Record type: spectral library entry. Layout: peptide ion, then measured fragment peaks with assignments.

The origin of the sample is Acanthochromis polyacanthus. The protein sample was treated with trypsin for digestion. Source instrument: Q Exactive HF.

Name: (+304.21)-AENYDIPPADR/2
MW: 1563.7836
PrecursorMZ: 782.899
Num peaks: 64
112.087 6 imm(R-NH3)
139.087 15
141.093 4
141.103 15
143.100 20
145.110 22
147.108 17
149.116 15
157.097 5
158.093 9 y1-NH3
159.104 4
160.088 11
161.111 12
162.095 5
163.098 14
165.118 10
166.102 9
175.119 100 y1
201.183 65
203.184 13
205.190 24
219.194 37
221.194 7
223.201 12
304.162 6
305.210 16 cleaved tag
348.252 6 a1
376.247 45 b1
381.177 8 int. PPAD
398.203 8
420.238 20
433.266 5
451.320 5
458.237 10 y4
477.298 5 a2
495.256 10
505.291 13 b2
521.294 8
537.276 6 y5-H2O
538.263 18 y5-NH3
555.289 44 y5
619.334 8 b3
668.373 63 y6
897.424 43 b5
946.470 6 y8
948.475 8
1010.508 12 b6
1047.541 7
1060.504 7 y9
1146.413 12
1147.436 4
1162.584 6
1163.570 4
1189.547 6 y10
1190.553 14
1260.588 27
1261.614 34
1263.625 21
1346.601 4
1347.613 6
1418.673 4
1420.712 6
1421.694 6
1423.694 5
How sure: very high, 99%

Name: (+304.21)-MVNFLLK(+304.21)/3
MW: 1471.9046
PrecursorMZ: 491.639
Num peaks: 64
103.054 5
103.076 7
104.053 4 imm(M)
129.102 5
136.076 15
139.087 18
141.092 11
141.104 16
143.100 26
145.110 24
147.108 22
149.116 18
153.108 10
157.097 9
158.080 4
159.104 8
160.088 27
161.110 17
162.094 16
163.098 44
163.111 5
165.118 3
166.102 17
175.119 15
201.183 83
203.182 12
205.190 28
214.116 7
215.120 8
219.194 62
221.193 8
223.201 25
233.132 8
258.098 4
259.092 4
305.210 34 cleaved tag
323.220 3
376.247 5
404.275 4
408.255 4 a1
418.294 21
428.841 17
432.846 12
436.250 45 b1
440.272 5
450.315 7
450.855 4
451.316 100 y1
455.812 8
468.274 9
510.850 11
533.319 5
535.320 22 b2
564.400 53 y2
615.370 3
621.367 4 a3
638.376 8
648.362 3
649.361 69 b3
651.356 3
677.488 4 y3
768.429 12 a4
796.428 27 b4
909.503 4 b5
How sure: very high, 99%